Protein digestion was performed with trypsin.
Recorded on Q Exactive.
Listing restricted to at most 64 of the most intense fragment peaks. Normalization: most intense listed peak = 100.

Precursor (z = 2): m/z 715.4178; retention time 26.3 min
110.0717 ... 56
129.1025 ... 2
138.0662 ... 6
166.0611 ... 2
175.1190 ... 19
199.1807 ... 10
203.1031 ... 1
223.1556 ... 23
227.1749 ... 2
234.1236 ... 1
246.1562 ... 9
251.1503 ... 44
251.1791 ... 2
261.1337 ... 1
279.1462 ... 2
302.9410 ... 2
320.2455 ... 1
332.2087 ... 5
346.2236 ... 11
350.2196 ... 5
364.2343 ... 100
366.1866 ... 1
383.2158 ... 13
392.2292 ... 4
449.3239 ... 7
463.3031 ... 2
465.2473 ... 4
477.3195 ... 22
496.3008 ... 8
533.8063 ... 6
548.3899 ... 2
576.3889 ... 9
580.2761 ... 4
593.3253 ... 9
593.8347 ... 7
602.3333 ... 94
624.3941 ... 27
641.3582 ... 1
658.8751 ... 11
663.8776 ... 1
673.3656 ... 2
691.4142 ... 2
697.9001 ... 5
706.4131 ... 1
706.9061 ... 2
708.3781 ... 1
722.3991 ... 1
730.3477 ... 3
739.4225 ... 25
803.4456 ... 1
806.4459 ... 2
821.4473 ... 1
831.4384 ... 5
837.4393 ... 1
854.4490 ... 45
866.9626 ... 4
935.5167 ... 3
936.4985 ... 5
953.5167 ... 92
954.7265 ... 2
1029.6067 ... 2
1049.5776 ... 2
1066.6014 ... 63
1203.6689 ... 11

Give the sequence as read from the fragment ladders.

The precursor, m/z 715.4178 with charge state 2+, has neutral mass 1428.821 Da.

y series, C-terminal end first, starting from the mass of water plus a proton (19.018):
y1 175.1190: +156.1012 = R
y2 246.1562: +71.0372 = A
y3 383.2158: +137.0596 = H
y4 496.3008: +113.0850 = L/I
y5 624.3941: +128.0933 = K
y6 739.4225: +115.0284 = D
y7 854.4490: +115.0265 = D
y8 953.5167: +99.0677 = V
y9 1066.6014: +113.0847 = L/I
y10 1203.6689: +137.0675 = H
Spacing between the final y ion and MH+: 226.16 = possibly L/I + L/I

We read the b series from the N-terminus, starting from a proton (1.007):
b2 227.1749: +226.1676 = possibly L/I + L/I
b3 364.2343: +137.0594 = H
b4 477.3195: +113.0852 = L/I
b5 576.3889: +99.0694 = V
b6 691.4142: +115.0253 = D
b7 806.4459: +115.0317 = D

Putting the steps together: [226.1676 Da]HLVDDKLHAR. This is not a full sequence. I and L are not distinguished.

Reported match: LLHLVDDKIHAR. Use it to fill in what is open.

LL weighs 226.168, for the gap of 226.1676.
Peptide mass: 1428.820 Da (calculated).

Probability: 0.99
Fragment ions: 110.0717: imm(H); 175.1190: y1; 199.1807: a2; 223.1556: internal LH-CO; 227.1749: b2; 246.1562: y2; 251.1503: internal LH; 346.2236: b3-H2O; 350.2196: internal HLV; 364.2343: b3; 366.1866: y3-NH3; 383.2158: y3; 449.3239: a4; 463.3031: internal LHLV; 465.2473: internal HLVD; 477.3195: b4; 496.3008: y4; 533.8063: y9++; 548.3899: a5; 576.3889: b5; 593.3253: y10-H2O++; 602.3333: y10++; 624.3941: y5; 658.8751: y11++; 691.4142: b6; 706.4131: precursor-H2O++; 706.9061: precursor-NH3++; 722.3991: y6-NH3; 739.4225: y6; 806.4459: b7; 854.4490: y7; 936.4985: y8-NH3; 953.5167: y8; 1029.6067: b9-H2O; 1049.5776: y9-NH3; 1066.6014: y9; 1203.6689: y10